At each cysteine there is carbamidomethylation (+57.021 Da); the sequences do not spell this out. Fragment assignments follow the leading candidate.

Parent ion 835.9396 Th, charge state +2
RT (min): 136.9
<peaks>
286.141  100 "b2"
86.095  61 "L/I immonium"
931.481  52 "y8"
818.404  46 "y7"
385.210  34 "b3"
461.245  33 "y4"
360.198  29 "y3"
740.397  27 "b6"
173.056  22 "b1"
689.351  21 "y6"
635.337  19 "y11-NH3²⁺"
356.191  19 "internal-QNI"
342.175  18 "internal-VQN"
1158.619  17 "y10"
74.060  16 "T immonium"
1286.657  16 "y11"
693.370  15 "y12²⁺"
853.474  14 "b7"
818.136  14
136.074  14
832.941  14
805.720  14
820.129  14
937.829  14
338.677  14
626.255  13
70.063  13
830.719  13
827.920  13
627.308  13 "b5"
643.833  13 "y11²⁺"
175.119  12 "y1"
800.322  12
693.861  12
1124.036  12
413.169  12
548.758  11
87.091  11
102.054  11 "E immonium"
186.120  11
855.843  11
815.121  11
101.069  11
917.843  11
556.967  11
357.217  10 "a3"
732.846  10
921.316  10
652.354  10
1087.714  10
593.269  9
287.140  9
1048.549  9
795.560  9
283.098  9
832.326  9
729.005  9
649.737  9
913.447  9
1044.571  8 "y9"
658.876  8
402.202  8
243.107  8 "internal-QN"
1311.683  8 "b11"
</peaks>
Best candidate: (carb)-EIVQNILEDLTGQR
How sure: leaning
Lower-ranked matches: (carb)-ELVQNILEDLTGQR (doubtful)
Mass alone cannot separate the I and L versions.
Measured neutral mass: 1669.865 Da

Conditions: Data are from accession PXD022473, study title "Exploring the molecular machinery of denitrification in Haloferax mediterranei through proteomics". The sample material stems from Haloferax mediterranei ATCC 33500. Conditions of this sample: strain: R-4 (ATCC 33500); material: membrane fraction (detergent micelles); genotype: wild type; treatment: anaerobic with 50 mM nitrate (denitrifying); time: 6 days anaerobic incubation; medium: 20% salt water with 0.5% yeast extract; extract: Triton X-100 solubilised membrane proteins; method: reversed-phase peptide LC, positive ESI QTOF, Auto MS/MS. Peptides were produced with trypsin as the protease. Which fragmentation method? CID.